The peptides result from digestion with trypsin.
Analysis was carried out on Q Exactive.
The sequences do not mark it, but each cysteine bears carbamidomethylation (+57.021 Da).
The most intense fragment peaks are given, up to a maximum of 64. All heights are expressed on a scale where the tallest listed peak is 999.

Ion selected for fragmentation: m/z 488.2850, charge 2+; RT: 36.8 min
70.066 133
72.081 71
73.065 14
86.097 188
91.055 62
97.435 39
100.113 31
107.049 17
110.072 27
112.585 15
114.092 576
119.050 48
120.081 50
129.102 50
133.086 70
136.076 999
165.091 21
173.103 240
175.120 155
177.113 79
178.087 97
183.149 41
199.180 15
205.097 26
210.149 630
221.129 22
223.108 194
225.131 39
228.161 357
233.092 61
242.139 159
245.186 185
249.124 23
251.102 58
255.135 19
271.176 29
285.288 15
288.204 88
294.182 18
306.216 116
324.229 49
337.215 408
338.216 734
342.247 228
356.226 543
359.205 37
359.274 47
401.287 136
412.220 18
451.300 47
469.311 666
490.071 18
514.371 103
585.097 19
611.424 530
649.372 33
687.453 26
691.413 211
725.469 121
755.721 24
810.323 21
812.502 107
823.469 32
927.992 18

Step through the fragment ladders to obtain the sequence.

Precursor m/z 488.2850, charge 2+, neutral mass 974.555 Da.

Here is the y series, read from the C-terminus and starting from water plus a proton (19.018):
y1 175.120: +156.102 = R
y2 288.204: +113.084 = L/I
y3 401.287: +113.083 = L/I
y4 514.371: +113.084 = L/I
y5 611.424: +97.053 = P
y6 725.469: +114.045 = N
y7 812.502: +87.033 = S
Subtracting the last y ion from MH+: 163.06 = Y

The matched peptide is YSNPLILR, calculated mass 974.555 Da. The steps do not tell L from I, so the letters chosen there are not shown by the ladders.

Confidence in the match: 0.99
Ions assigned:
* 70.066 = imm P
* 86.097 = imm L/I
* 136.076 = imm Y
* 175.120 = y1
* 223.108 = a2
* 233.092 = b2-H2O
* 251.102 = b2
* 271.176 = y2-NH3
* 288.204 = y2
* 306.216 = y5++
* 324.229 = int. PLI
* 401.287 = y3
* 412.220 = int. SNPL
* 514.371 = y4
* 611.424 = y5
* 725.469 = y6
* 812.502 = y7